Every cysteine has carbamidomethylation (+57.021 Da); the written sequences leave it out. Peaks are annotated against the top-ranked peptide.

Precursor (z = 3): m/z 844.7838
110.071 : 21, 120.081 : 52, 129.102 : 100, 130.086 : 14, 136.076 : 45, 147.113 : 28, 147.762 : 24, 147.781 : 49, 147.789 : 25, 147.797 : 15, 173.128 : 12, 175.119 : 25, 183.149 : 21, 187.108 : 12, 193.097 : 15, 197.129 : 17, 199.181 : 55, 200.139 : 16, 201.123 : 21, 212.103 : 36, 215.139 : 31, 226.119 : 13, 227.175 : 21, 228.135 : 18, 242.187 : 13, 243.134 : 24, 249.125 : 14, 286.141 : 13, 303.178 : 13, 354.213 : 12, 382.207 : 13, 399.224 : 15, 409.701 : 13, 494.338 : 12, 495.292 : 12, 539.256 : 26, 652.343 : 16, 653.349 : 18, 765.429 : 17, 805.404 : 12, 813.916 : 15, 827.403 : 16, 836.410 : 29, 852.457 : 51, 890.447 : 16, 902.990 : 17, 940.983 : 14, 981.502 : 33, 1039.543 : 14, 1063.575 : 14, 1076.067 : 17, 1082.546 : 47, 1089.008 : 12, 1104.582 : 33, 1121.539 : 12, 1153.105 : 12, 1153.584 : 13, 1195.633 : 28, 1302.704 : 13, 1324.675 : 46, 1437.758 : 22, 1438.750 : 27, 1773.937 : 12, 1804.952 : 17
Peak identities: 136.076 -> Y immonium, 175.119 -> y_1, 212.103 -> b_3, 354.213 -> a_5, 382.207 -> b_5, 494.338 -> internal-PLGLL, 495.292 -> b_6, 539.256 -> y_4, 652.343 -> y_5, 653.349 -> y_5 iso1, 765.429 -> y_6, 852.457 -> y_7, 981.502 -> y_8, 1082.546 -> y_9, 1195.633 -> y_10, 1324.675 -> y_11, 1437.758 -> y_12, 1438.750 -> y_12 iso1
Match: GGPLGLLENDKIELTESLINSYR at M+1
Confidence: about even
Other possibilities: GGPLGLLEN[Deamidated]DKIELTESLINSYR, about even
Deamidation and a 13C precursor both add about 1 Da.
Precursor neutral mass: 2531.330 Da (M+1 peak)

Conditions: Species of origin: Borreliella burgdorferi. Proteome resource for common Borrelia burgdorferi isolates, built from total proteome, secretome and membrane proteome datasets of laboratory and infective isolates grown under different conditions. These runs cover B31 in stationary phase, surface-biotinylated membrane proteome of B31-5A4, and a high pH fractionated total proteome of B31-5A4. The sample: run type: fraction series; strain: B31-5A4; extract: total proteome, high pH reversed-phase fractionation; fraction: fraction 8.